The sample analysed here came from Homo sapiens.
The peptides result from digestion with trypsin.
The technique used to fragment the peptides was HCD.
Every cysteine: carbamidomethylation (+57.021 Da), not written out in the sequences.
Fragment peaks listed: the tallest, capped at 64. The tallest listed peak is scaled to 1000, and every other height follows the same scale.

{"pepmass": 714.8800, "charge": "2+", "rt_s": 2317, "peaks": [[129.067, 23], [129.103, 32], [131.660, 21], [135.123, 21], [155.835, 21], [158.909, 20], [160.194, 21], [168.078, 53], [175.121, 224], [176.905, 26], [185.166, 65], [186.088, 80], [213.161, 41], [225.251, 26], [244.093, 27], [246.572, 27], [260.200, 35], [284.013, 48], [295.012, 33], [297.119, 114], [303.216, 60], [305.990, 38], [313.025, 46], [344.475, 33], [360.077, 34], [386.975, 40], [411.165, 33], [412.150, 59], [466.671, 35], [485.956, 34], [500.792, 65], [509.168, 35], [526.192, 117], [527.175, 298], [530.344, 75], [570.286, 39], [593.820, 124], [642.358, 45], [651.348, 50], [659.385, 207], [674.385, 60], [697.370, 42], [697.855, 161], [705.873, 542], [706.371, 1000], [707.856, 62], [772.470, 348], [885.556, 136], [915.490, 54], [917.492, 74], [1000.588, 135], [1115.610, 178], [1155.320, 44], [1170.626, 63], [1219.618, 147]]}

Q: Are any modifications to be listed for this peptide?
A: Nope.

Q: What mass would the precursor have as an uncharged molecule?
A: 1427.745 Da = 2 × (m/z − 1.00728).

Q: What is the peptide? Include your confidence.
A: QGQDDLLENIKR
Posterior probability: 0.99
Lower-ranked matches: nothing close

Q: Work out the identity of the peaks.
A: {"precursor-NH3++": 706.371, "precursor-H2O++": 705.873, "y6+": 772.470, "b5-NH3+": 527.175, "y1+": 175.121, "y5+": 659.385, "y9+": 1115.610, "y7+": 885.556, "y8+": 1000.588, "b5-H2O+": 526.192, "b3-NH3+": 297.119, "b2+": 186.088, "y4+": 530.344, "y8++": 500.792, "y2+": 303.216, "b4-NH3+": 412.150, "b2-H2O+": 168.078, "y5-NH3+": 642.358, "b4-H2O+": 411.165, "internal-QD": 244.093}

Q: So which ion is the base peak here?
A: What appears at m/z 706.371 is precursor-NH3++, namely the whole peptide after loss of ammonia.